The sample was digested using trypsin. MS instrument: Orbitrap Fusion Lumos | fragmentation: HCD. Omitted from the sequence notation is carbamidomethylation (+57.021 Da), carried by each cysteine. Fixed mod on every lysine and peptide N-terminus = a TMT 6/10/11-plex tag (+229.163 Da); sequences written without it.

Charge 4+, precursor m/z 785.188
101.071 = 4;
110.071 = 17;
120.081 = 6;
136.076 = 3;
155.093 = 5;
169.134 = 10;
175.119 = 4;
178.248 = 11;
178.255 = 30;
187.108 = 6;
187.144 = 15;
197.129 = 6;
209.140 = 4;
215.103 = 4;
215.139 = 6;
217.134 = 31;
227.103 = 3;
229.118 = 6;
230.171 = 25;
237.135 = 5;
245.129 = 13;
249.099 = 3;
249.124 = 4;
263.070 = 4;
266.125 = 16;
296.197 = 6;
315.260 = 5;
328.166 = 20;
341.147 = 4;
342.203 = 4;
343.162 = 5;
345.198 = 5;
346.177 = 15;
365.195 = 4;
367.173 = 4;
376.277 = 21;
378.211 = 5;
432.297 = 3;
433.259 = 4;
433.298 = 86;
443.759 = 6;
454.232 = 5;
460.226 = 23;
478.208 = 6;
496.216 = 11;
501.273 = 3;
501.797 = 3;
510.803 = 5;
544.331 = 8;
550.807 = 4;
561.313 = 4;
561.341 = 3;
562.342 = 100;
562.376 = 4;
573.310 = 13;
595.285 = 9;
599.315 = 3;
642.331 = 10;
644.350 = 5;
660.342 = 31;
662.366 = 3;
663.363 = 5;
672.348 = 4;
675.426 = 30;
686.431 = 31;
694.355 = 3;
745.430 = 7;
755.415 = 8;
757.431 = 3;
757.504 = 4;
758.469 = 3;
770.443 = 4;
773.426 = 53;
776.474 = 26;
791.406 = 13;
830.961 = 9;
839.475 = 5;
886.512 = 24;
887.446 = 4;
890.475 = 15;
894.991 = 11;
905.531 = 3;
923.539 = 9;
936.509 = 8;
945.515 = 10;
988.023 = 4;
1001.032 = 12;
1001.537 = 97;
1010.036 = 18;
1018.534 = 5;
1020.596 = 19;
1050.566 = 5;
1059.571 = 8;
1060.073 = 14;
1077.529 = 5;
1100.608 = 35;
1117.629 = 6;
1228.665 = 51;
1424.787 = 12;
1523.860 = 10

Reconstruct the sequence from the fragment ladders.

A neutral mass of 3136.723 Da follows from the precursor at m/z 785.188 with charge 4+.

In the y series, reading runs from the C-terminus and begins at water plus a proton (19.018):
y1 376.277: +357.259 = K(+229.16)
y2 433.298: +57.021 = G
y3 562.342: +129.044 = E
y4 675.426: +113.084 = L/I
y5 776.474: +101.048 = T
y6 923.539: +147.065 = F
y7 1020.596: +97.057 = P
From the last y ion to the whole peptide (MH+): 2117.13 = a gap (residues unknown)

b series, read from the N-terminus, starting from a proton (1.007):
b1 345.198: +344.191 = D with the terminal +229.16
b2 460.226: +115.028 = D
b3 573.310: +113.084 = L/I
b4 660.342: +87.032 = S
b5 773.426: +113.084 = L/I
b6 886.512: +113.086 = L/I
b7 1001.537: +115.025 = D
b8 1100.608: +99.071 = V
b9 1228.665: +128.057 = Q
b11 1424.787: +196.122 = a gap that could be P + V
b12 1523.860: +99.073 = V

The complement of y 1020.596 lies 594.28 from b 1523.860: a gap (residues unknown)

These singly charged ions give only part of the sequence: DDLSLLDVQ[196.122]V[594.28]PFTLEGK. Read L as L or I.

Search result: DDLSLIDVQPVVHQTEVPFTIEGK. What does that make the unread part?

- PV: calculated 196.121, observed 196.122
- HQTEV: calculated 594.276, observed 594.28
Whole peptide: calculated 3136.706 Da, measured 3136.723.

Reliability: 99%
Marked peaks:
m/z 101.071: imm Q
m/z 110.071: imm H
m/z 120.081: imm F
m/z 169.134: internal PV-CO
m/z 187.108: internal DV-CO
m/z 187.144: internal TI-CO
m/z 197.129: internal PV
m/z 209.140: internal VH-CO
m/z 215.103: internal DV
m/z 215.139: internal TI
m/z 217.134: internal PF-CO
m/z 229.118: internal DL
m/z 230.171: tag ion
m/z 237.135: internal VH
m/z 245.129: internal PF
m/z 249.124: internal FT
m/z 266.125: internal HQ
m/z 296.197: internal PVV
m/z 328.166: internal PFT-H2O
m/z 342.203: internal LID
m/z 343.162: internal DVQ
m/z 345.198: b1
m/z 346.177: internal PFT
m/z 365.195: internal VHQ
m/z 367.173: internal HQT
m/z 376.277: y1
m/z 433.259: internal PVVH
m/z 433.298: y2
m/z 460.226: b2
m/z 496.216: internal HQTE
m/z 501.797: y7-H2O++
m/z 510.803: y7++
m/z 544.331: y3-H2O
m/z 561.313: internal PVVHQ
m/z 562.342: y3
m/z 573.310: b3
m/z 642.331: b4-H2O
m/z 660.342: b4
m/z 662.366: internal PVVHQT
m/z 675.426: y4
m/z 745.430: a5
m/z 755.415: b5-H2O
m/z 758.469: y5-H2O
m/z 773.426: b5
m/z 776.474: y5
m/z 830.961: b13++
m/z 886.512: b6
m/z 894.991: b14++
m/z 905.531: y6-H2O
m/z 923.539: y6
m/z 936.509: b15-H2O++
m/z 945.515: b15++
m/z 1001.032: b16-H2O++
m/z 1001.537: b7
m/z 1010.036: b16++
m/z 1020.596: y7
m/z 1050.566: b17-H2O++
m/z 1059.571: b17++
m/z 1060.073: b17++ isotope
m/z 1100.608: b8
m/z 1228.665: b9
m/z 1424.787: b11
m/z 1523.860: b12